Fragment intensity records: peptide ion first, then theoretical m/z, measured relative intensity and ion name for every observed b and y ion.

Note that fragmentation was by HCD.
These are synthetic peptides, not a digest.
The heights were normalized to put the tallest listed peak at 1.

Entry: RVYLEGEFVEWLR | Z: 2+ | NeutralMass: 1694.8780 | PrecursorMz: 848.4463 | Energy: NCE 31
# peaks
- 175.119[0.475] y1
- 474.282[0.318] y3
- 661.367[0.209] b5
- 704.848[1.000] b11++
- 847.431[0.297] b7
- 849.462[0.135] y6
- 1093.568[0.143] b9
- 1164.568[0.075] y9
- 1222.610[0.430] b10
- 1277.652[0.108] y10
- 1440.716[0.212] y11
- 1521.774[0.114] b12
- 1539.784[0.125] y12
END

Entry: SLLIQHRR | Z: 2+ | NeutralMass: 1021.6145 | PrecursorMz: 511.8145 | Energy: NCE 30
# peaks
- 175.119[1.000] y1
- 201.123[0.441] b2
- 314.207[0.360] b3
- 355.214[0.076] y5++
- 411.756[0.173] y6++
- 468.279[0.117] y3
- 596.338[0.138] y4
- 692.409[0.339] b6
- 709.422[0.093] y5
- 822.506[0.039] y6
- 848.510[0.227] b7
END

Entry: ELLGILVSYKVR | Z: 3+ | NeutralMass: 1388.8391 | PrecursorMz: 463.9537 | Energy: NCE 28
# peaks
- 175.119[0.028] y1
- 243.134[0.096] b2
- 274.187[0.021] y2
- 283.176[0.006] y4++
- 326.692[0.079] y5++
- 356.218[0.004] b3
- 376.227[0.143] y6++
- 402.282[0.037] y3
- 413.239[0.003] b4
- 432.769[0.507] y7++
- 489.311[0.154] y8++
- 517.821[1.000] y9++
- 526.324[0.004] b5
- 565.346[0.086] y4
- 574.364[0.392] y10++
- 630.906[0.015] y11++
- 652.378[0.415] y5
- 751.446[0.247] y6
- 864.530[0.141] y7
- 977.614[0.005] y8
- 1034.636[0.012] y9
END

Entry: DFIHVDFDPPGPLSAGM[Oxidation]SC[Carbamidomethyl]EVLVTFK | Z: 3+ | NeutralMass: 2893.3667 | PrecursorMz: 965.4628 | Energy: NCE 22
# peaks
- 147.113[0.031] y1
- 263.103[0.018] b2
- 294.181[0.082] y2
- 395.229[0.566] y3
- 494.297[0.172] y4
- 513.246[0.029] b4
- 543.748[0.088] b9++
- 607.381[0.099] y5
- 612.314[0.026] b5
- 615.299[0.038] y10++
- 620.785[0.079] b11++
- 643.810[0.100] y11++
- 669.312[0.125] b12++
- 679.328[0.102] y12++
- 706.450[0.027] y6
- 722.844[0.256] y13++
- 725.854[0.202] b13++
- 769.370[0.192] b14++
- 804.888[0.147] b15++
- 827.913[0.332] y15++
- 833.399[0.159] b16++
- 856.423[0.031] y16++
- 874.409[0.116] b7
- 904.950[0.150] y17++
- 906.917[0.149] b17++
- 950.433[0.072] b18++
- 953.476[1.000] y18++
- 989.436[0.968] b8
- 995.523[0.129] y8
- 1010.990[0.062] y19++
- 1082.555[0.213] y9
- 1086.489[0.138] b9
- 1094.969[0.038] b20++
- 1144.504[0.167] b21++
- 1201.046[0.165] b22++
- 1229.590[0.111] y10
- 1240.563[0.234] b11
- 1250.580[0.296] b23++
- 1286.612[0.471] y11
- 1357.649[0.208] y12
- 1444.681[0.224] y13
- 1450.700[0.136] b13
- 1537.732[0.028] b14
- 1608.769[0.039] b15
- 1711.839[0.025] y16
END